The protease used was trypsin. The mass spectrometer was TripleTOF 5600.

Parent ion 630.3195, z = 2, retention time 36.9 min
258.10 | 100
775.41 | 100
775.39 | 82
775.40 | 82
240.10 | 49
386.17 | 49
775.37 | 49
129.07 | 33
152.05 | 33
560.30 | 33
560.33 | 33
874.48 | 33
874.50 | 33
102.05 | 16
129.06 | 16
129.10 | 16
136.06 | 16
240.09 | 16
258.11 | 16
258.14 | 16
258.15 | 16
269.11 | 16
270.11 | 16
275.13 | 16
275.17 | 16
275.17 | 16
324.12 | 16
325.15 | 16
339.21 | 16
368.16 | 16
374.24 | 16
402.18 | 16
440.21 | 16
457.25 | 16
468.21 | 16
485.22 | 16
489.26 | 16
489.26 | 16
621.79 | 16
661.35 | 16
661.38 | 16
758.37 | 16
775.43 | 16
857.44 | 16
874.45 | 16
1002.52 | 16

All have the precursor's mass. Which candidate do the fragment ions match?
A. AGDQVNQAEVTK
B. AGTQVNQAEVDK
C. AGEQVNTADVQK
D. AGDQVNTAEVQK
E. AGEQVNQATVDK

Chosen: C (AGEQVNTADVQK).

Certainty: high
Ion assignments:
102.05	imm E
129.07	b2
129.10	y1-18
240.10	b3-18
258.11	b3
258.15	y2-17
275.17	y2
374.24	y3
386.17	b4
468.21	b5-17
489.26	y4
560.30	y5
621.79	parent-17(2+)
661.35	y6
758.37	y7-17
775.39	y7
857.44	y8-17
874.48	y8
1002.52	y9